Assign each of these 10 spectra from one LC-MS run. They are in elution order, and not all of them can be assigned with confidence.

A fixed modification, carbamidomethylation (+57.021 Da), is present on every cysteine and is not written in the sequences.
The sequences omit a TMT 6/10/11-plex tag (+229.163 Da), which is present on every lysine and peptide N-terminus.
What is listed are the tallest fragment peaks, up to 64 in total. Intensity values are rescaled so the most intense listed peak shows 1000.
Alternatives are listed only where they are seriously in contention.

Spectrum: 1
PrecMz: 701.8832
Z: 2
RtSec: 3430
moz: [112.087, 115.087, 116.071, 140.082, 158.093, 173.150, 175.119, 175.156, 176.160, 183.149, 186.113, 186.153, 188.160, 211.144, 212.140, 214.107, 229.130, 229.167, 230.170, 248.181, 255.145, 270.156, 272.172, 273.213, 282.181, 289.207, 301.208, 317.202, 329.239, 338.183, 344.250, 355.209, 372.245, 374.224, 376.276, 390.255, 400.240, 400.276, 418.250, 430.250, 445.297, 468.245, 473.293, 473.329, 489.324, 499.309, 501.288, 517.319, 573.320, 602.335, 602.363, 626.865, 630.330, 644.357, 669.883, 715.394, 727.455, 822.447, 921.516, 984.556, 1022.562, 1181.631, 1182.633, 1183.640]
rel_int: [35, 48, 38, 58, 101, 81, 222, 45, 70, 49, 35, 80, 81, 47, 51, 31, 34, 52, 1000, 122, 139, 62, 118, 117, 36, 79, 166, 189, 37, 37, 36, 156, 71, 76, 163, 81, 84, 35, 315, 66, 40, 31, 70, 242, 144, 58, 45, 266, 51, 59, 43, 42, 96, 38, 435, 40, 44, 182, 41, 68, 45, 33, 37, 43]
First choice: STVPLAGEM(ox)PR
Certainty: very strong
Chemical formula: C57[13C]4H104N15[15N]O19S
Measured neutral mass: 1401.752 Da
Residues whose order the peaks leave open: P4-L5, A6-E8
Labelled peaks: Imm-R-NH3 at 112.087 | y1-NH3 at 158.093 | y1 at 175.119 | intact tag at 230.170 | y2-NH3 at 255.145 | y2 at 272.172 | internal-PLA at 282.181 | a1 at 289.207 | b1 at 317.202 | y3-CH4SO at 355.209 | a2 at 390.255 | b2-H2O at 400.240 | b2 at 418.250 | internal-PLAGE at 468.245 | a3 at 489.324 | b3-H2O at 499.309 | b3 at 517.319 | prec-CH4SO++ at 669.883 | b5 at 727.455 | y8-CH4SO at 822.447 | y9-CH4SO at 921.516 | b8 at 984.556 | y10-CH4SO at 1022.562

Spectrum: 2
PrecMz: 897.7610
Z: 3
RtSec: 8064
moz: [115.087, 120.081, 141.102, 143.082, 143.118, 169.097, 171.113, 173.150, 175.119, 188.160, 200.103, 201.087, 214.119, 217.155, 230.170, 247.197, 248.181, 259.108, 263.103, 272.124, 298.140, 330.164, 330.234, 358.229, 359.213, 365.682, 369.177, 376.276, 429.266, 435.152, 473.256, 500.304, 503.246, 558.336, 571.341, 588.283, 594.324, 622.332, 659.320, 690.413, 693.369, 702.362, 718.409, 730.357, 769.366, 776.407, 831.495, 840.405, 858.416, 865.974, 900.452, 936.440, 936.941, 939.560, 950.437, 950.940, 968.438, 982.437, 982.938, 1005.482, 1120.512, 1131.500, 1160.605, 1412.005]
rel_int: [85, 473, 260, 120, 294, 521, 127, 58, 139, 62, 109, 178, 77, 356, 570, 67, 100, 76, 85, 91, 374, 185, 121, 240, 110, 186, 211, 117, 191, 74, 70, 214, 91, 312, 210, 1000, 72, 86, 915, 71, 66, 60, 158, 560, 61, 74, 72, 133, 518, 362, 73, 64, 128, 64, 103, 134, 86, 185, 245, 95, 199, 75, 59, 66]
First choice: ENDAAQFDGDEAM(ox)RPAPAEAAAVV picked at isotope +1
Certainty: strong
Chemical formula: C110[13C]4H177N30[15N]O42S
Measured neutral mass: 2690.261 Da (M+1 peak)
Residues whose order the peaks leave open: G9-A16, P17-A22
Labelled peaks: Imm-F at 120.081 | internal-AAA at 214.119 | y2 at 217.155 | intact tag at 230.170 | internal-AEA at 272.124 | internal-PAE at 298.140 | b1 at 359.213 | internal-APAE at 369.177 | internal-FDGD at 435.152 | b2 at 473.256 | b3 at 588.283 | b4 at 659.320 | a5 at 702.362 | b5 at 730.357 | b6-H2O at 840.405 | b6 at 858.416 | b16++ at 982.437 | b16++ isotope at 982.938 | b7 at 1005.482 | b8 at 1120.512

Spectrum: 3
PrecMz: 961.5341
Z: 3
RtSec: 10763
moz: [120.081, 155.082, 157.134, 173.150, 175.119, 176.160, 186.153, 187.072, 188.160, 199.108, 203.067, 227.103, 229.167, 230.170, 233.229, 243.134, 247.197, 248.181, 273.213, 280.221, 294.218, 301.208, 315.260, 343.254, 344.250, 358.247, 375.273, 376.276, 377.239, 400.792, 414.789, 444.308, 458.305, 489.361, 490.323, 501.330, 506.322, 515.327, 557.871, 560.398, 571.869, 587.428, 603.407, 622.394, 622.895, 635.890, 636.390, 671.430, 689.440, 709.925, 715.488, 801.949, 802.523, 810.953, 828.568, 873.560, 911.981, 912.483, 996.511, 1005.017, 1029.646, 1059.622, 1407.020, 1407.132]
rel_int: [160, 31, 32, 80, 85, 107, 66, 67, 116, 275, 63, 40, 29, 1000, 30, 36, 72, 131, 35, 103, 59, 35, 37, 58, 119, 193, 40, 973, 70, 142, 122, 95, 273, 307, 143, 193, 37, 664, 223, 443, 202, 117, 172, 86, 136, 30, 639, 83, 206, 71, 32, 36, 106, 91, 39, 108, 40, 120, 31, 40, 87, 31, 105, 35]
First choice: KQLSNLEFSDSDGEALEAIK picked at isotope +1
Certainty: very strong
Chemical formula: C118[13C]12H212N27[15N]3O42
Measured neutral mass: 2881.580 Da (M+1 peak)
Residues whose order the peaks leave open: S9-D10, S11-D12, G13-E14
Labelled peaks: Imm-F at 120.081 | internal-GE at 187.072 | internal-SD at 203.067 | intact tag at 230.170 | internal-LE at 243.134 | b1++ at 294.218 | b2++ at 358.247 | y1 at 376.276 | b3++ at 414.789 | b4++ at 458.305 | y2 at 489.361 | b5-H2O++ at 506.322 | b5++ at 515.327 | y3 at 560.398 | b6++ at 571.869 | b1 at 587.428 | b7++ at 636.390 | y4-H2O at 671.430 | y4 at 689.440 | b8++ at 709.925 | b2 at 715.488 | b10-H2O++ at 801.949 | y5 at 802.523 | b10++ at 810.953 | b3 at 828.568 | y6 at 873.560 | b12++ at 911.981 | b12++ isotope at 912.483 | b14-NH3++ at 996.511 | b14++ at 1005.017 | b5 at 1029.646 | y8 at 1059.622

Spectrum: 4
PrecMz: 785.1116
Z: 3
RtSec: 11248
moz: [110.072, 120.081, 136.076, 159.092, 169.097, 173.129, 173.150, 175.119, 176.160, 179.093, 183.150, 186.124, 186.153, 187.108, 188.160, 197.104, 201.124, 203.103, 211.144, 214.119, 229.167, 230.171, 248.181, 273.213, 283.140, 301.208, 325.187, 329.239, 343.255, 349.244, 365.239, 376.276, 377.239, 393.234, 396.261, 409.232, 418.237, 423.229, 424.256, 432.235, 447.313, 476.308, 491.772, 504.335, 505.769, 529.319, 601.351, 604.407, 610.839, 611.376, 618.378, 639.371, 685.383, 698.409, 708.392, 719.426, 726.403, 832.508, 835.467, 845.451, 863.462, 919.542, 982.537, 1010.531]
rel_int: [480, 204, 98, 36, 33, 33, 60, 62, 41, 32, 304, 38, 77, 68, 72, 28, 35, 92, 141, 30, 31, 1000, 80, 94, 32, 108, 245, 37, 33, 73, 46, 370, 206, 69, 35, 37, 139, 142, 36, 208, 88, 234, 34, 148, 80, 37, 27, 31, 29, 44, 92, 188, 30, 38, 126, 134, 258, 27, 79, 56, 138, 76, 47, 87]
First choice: FVYSHFPINVSITNGAK picked at isotope +1
Certainty: very strong
Chemical formula: C105[13C]8H172N24[15N]2O28
Measured neutral mass: 2352.313 Da (M+1 peak)
Residues whose order the peaks leave open: P7-I8, N9-V10
Labelled peaks: Imm-H at 110.072 | Imm-F at 120.081 | Imm-Y at 136.076 | internal-VS-H2O at 169.097 | internal-SI-CO at 173.129 | internal-PI-CO at 183.150 | internal-NV-CO at 186.124 | internal-VS at 187.108 | internal-SI at 201.124 | internal-PI at 211.144 | internal-NV at 214.119 | intact tag at 230.171 | internal-PIN at 325.187 | a1 at 349.244 | y1 at 376.276 | b1 at 377.239 | b5-H2O++ at 423.229 | internal-PINV at 424.256 | b5++ at 432.235 | y2 at 447.313 | b2 at 476.308 | y3 at 504.335 | b6++ at 505.769 | y4-NH3 at 601.351 | b8++ at 610.839 | a3 at 611.376 | y4 at 618.378 | b3 at 639.371 | a4 at 698.409 | b4-H2O at 708.392 | y5 at 719.426 | b4 at 726.403 | y6 at 832.508 | a5 at 835.467 | b5-H2O at 845.451 | b5 at 863.462 | y7 at 919.542 | a6 at 982.537 | b6 at 1010.531

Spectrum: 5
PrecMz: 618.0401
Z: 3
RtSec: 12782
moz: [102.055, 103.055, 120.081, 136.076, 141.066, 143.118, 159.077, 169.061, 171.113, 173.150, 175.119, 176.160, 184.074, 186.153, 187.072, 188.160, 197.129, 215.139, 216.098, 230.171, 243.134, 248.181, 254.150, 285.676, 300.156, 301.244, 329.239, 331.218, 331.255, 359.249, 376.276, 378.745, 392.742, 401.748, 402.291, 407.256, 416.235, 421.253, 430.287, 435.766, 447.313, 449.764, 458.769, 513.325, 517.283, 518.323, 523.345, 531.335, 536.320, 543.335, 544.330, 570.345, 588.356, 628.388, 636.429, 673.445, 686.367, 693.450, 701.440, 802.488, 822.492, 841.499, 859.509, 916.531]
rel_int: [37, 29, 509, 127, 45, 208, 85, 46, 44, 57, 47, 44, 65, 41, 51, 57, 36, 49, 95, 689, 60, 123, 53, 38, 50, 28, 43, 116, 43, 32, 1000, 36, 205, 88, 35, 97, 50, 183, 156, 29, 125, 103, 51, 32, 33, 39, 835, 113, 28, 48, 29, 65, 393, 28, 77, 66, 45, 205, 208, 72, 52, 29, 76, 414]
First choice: TVTGLTGGIEGLFK picked at isotope +1
Certainty: very strong
Chemical formula: C79[13C]8H145N17[15N]2O24
Measured neutral mass: 1851.098 Da (M+1 peak)
Residues whose order the peaks leave open: none
Labelled peaks: Imm-E at 102.055 | Imm-F at 120.081 | internal-TG-H2O at 141.066 | internal-GL-CO at 143.118 | internal-TG at 159.077 | internal-EG-H2O at 169.061 | internal-GL at 171.113 | internal-EG at 187.072 | internal-LT-H2O at 197.129 | internal-LT at 215.139 | internal-TGG at 216.098 | intact tag at 230.171 | internal-IE at 243.134 | internal-GIE at 300.156 | b1 at 331.218 | y1-NH3 at 359.249 | y1 at 376.276 | a2 at 402.291 | b2 at 430.287 | b3-H2O at 513.325 | y2 at 523.345 | b3 at 531.335 | b4-H2O at 570.345 | b4 at 588.356 | y3 at 636.429 | a5 at 673.445 | y4 at 693.450 | b5 at 701.440 | b6 at 802.488 | y5 at 822.492 | b7-H2O at 841.499 | b7 at 859.509 | b8 at 916.531

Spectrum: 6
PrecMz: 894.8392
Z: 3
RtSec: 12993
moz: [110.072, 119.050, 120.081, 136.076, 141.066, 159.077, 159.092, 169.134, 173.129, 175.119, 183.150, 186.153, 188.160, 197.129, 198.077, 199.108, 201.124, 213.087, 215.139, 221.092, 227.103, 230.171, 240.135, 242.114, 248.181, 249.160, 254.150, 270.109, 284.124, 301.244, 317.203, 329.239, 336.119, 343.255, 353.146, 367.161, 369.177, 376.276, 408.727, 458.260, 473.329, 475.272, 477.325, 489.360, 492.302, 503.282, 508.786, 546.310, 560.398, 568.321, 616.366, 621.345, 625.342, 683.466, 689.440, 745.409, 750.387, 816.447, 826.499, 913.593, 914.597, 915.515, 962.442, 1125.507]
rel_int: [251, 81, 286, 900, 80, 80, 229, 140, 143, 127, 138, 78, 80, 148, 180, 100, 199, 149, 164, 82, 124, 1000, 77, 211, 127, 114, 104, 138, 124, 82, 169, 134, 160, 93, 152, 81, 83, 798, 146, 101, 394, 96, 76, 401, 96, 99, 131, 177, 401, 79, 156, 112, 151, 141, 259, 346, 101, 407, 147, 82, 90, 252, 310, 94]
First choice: SWLEAVTGTALPEGTLHEALK picked at isotope +1
Certainty: very strong
Chemical formula: C116[13C]8H199N27[15N]2O36
Measured neutral mass: 2681.496 Da (M+1 peak)
Residues whose order the peaks leave open: T7-L16
Labelled peaks: Imm-H at 110.072 | Imm-W at 159.092 | intact tag at 230.171 | internal-PEG at 284.124 | b1 at 317.203 | y1 at 376.276 | y2 at 489.360 | b2 at 503.282 | y3 at 560.398 | b3 at 616.366 | y4 at 689.440 | b4 at 745.409 | b5 at 816.447 | y5 at 826.499 | b6 at 915.515

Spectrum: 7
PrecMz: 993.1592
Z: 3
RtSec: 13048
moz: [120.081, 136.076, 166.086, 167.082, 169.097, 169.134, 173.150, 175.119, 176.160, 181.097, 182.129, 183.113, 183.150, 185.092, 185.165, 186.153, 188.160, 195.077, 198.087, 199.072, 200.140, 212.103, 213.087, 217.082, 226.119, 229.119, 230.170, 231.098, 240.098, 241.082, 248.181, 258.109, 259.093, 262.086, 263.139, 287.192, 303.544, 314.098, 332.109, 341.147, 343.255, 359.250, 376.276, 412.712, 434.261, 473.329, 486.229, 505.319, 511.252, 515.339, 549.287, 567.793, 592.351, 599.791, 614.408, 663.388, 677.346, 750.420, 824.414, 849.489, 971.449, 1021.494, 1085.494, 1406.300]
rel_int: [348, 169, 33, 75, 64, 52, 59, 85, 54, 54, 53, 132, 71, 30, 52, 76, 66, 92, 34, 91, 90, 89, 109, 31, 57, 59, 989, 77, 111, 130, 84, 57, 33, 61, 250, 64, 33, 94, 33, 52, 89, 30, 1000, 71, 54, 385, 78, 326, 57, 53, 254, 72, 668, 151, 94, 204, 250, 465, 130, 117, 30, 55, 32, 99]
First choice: GFDQFM(ox)NLVLDDTEEQVSASEK picked at isotope +1
Certainty: very strong
Chemical formula: C123[13C]8H204N28[15N]2O46S
Measured neutral mass: 2976.456 Da (M+1 peak)
Residues whose order the peaks leave open: L8-Q16
Labelled peaks: Imm-F at 120.081 | internal-DT-H2O at 199.072 | internal-TE-H2O at 213.087 | internal-DT at 217.082 | internal-LD at 229.119 | intact tag at 230.170 | internal-TE at 231.098 | internal-EQ-H2O at 240.098 | internal-EE-H2O at 241.082 | internal-EQ at 258.109 | internal-EE at 259.093 | internal-M(ox)N at 262.086 | b1 at 287.192 | internal-DDT-H2O at 314.098 | internal-DDT at 332.109 | y1-NH3 at 359.250 | y1 at 376.276 | b2 at 434.261 | y2 at 505.319 | b3 at 549.287 | y3 at 592.351 | y4 at 663.388 | b4 at 677.346 | y5 at 750.420 | b5 at 824.414 | y6 at 849.489 | b6 at 971.449 | b7-CH4SO at 1021.494 | b7 at 1085.494

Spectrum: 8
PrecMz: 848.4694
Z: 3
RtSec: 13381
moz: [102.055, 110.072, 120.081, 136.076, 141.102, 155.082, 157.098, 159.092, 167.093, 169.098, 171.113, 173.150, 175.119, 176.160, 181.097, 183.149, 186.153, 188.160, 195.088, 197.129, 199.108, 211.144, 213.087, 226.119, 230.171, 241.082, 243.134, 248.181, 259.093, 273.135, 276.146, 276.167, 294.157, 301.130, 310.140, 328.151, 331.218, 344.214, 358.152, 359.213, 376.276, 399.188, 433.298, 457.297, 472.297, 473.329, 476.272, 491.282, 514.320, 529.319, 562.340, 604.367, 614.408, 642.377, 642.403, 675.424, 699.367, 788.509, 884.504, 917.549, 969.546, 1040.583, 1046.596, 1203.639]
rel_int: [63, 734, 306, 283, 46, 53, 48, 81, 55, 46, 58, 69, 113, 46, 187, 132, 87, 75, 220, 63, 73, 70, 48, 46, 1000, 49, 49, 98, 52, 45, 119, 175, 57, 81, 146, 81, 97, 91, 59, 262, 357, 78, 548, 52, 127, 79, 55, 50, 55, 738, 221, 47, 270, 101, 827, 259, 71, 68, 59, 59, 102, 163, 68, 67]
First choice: ELGIPTEAYHGVEEILEGK picked at isotope +1
Certainty: very strong
Chemical formula: C109[13C]8H186N24[15N]2O36
Measured neutral mass: 2542.386 Da (M+1 peak)
Residues whose order the peaks leave open: P5-E7, H10-G11
Labelled peaks: Imm-E at 102.055 | Imm-H at 110.072 | Imm-Y at 136.076 | internal-GV at 157.098 | internal-HG-CO at 167.093 | internal-LG at 171.113 | internal-PT-H2O at 181.097 | internal-IP-CO at 183.149 | internal-HG at 195.088 | internal-PT at 199.108 | internal-IP at 211.144 | intact tag at 230.171 | internal-EE-H2O at 241.082 | internal-EI at 243.134 | internal-EE at 259.093 | internal-YH-CO at 273.135 | internal-HGV at 294.157 | internal-YH at 301.130 | internal-PTE-H2O at 310.140 | internal-PTE at 328.151 | a1 at 331.218 | internal-YHG at 358.152 | b1 at 359.213 | y1 at 376.276 | internal-PTEA at 399.188 | y2 at 433.298 | b2 at 472.297 | b3 at 529.319 | y3 at 562.340 | a4 at 614.408 | b4 at 642.403 | y4 at 675.424 | b11++ at 699.367 | y5 at 788.509 | y6 at 917.549 | b7 at 969.546 | b8 at 1040.583 | y7 at 1046.596 | b9 at 1203.639

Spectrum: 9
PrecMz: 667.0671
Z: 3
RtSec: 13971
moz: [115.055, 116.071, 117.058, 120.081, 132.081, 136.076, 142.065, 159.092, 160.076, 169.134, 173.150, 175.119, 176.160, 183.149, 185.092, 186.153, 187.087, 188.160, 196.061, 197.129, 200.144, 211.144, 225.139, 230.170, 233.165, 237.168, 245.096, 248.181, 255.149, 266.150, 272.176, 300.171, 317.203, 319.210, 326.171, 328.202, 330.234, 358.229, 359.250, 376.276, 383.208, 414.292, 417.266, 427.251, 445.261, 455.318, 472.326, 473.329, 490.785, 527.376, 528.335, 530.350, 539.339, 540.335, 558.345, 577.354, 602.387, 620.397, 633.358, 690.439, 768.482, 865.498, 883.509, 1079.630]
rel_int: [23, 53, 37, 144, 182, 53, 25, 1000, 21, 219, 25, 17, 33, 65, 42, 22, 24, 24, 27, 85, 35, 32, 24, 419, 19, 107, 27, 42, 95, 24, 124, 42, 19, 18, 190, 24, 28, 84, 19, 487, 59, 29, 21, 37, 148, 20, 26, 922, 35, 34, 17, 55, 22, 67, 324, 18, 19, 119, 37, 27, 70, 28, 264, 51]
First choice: QSLPLDPVWLFPK picked at isotope +1
Certainty: very strong
Chemical formula: C92[13C]8H154N18[15N]2O22
Measured neutral mass: 1998.179 Da (M+1 peak)
Residues whose order the peaks leave open: P4-L5, P7-V8, W9-L10
Labelled peaks: Imm-F at 120.081 | Imm-W at 159.092 | internal-PV-CO at 169.134 | internal-LP-CO at 183.149 | internal-PV at 197.129 | internal-LP at 211.144 | intact tag at 230.170 | y2++ at 237.168 | internal-WL-CO at 272.176 | internal-WL at 300.171 | internal-PLD at 326.171 | a1 at 330.234 | b1 at 358.229 | y1-NH3 at 359.250 | y1 at 376.276 | internal-PVW at 383.208 | a2 at 417.266 | b2-H2O at 427.251 | b2 at 445.261 | y2-H2O at 455.318 | y2 at 473.329 | a3 at 530.350 | b3-H2O at 540.335 | b3 at 558.345 | y3-H2O at 602.387 | y3 at 620.397 | b5 at 768.482 | b6-H2O at 865.498 | b6 at 883.509 | b8 at 1079.630

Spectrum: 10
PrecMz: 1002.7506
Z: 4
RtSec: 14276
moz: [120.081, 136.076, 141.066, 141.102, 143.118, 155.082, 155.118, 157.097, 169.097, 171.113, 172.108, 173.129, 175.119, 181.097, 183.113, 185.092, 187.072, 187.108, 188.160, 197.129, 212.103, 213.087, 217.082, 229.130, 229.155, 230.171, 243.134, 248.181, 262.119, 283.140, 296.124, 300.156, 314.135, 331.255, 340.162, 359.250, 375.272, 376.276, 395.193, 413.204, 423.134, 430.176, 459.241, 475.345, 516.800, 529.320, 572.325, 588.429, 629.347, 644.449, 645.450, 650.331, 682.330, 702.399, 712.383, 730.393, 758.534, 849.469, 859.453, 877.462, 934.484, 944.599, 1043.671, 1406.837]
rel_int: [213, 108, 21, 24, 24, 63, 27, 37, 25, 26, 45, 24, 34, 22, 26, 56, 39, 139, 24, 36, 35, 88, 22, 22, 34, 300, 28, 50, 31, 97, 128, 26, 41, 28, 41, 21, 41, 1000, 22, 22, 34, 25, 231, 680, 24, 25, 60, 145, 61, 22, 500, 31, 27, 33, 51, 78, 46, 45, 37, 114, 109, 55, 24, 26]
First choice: GGDLGTFGPGQM(ox)VGAFNDYCFDPDTVVGELGLVK picked at isotope +1
Certainty: moderate
Competing matches: GGDLGTFGP(ox)GQMVGAFNDYCFDPDTVVGELGLVK picked at isotope +1 - very weak
Localization is not certain.
Measured neutral mass: 4006.973 Da (M+1 peak)
Labelled peaks under the best match: Imm-F at 120.081 | Imm-Y at 136.076 | internal-LG-CO at 143.118 | internal-GP at 155.082 | internal-VG at 157.097 | internal-LG at 171.113 | internal-DP-CO at 185.092 | internal-GE at 187.072 | internal-GPG at 212.103 | internal-DP at 213.087 | internal-DT at 217.082 | intact tag at 230.171 | internal-EL at 243.134 | internal-FN at 262.119 | internal-PGQ at 283.140 | internal-PDT-H2O at 296.124 | internal-GEL at 300.156 | internal-PDT at 314.135 | internal-GPGQ at 340.162 | y1-NH3 at 359.250 | y1 at 376.276 | internal-PDTV at 413.204 | internal-CFD at 423.134 | internal-PGQM(ox) at 430.176 | b3 at 459.241 | y2 at 475.345 | b4 at 572.325 | y3 at 588.429 | b5 at 629.347 | y4 at 645.450 | a6 at 702.399 | b6-H2O at 712.383 | b6 at 730.393 | y5 at 758.534 | a7 at 849.469 | b7-H2O at 859.453 | b7 at 877.462 | b8 at 934.484 | y7 at 944.599 | y8 at 1043.671

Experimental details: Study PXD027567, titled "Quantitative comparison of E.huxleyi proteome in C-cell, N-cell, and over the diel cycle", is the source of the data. Source species: Emiliania huxleyi. Enzyme used for proteolysis: trypsin. Mass spectrometer: Q Exactive HF. Fragmentation method: HCD.